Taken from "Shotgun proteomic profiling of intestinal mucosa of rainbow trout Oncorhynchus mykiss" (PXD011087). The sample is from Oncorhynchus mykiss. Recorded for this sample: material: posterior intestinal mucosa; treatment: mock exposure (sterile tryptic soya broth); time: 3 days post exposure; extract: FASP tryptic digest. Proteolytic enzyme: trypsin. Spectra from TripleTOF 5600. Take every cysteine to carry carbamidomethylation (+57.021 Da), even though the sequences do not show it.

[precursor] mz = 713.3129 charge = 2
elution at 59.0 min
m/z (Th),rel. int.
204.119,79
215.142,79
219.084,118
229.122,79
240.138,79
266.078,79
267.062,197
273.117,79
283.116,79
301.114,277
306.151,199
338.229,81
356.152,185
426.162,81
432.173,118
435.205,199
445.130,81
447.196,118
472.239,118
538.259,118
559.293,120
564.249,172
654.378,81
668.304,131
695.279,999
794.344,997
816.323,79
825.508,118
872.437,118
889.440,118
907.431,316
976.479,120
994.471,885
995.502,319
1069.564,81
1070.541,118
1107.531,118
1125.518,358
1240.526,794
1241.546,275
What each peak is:
435.205	y3 +EMR
564.249	y4 +E
695.279	y5 +M
794.344	y6 +V
907.431	y7 +L
994.471	y8 +S
1125.518	y9 +M
1240.526	y10 +D
301.114	b3 +GQD
889.440	y7-H2O
273.117	a3
Possible sequences: {"GQDMSLVMEEMR": "almost certain"}
Mods: none; Elemental formula: C56H96N16O21S3; Explained intensity: 59%; Bonds covered: 8 of 11; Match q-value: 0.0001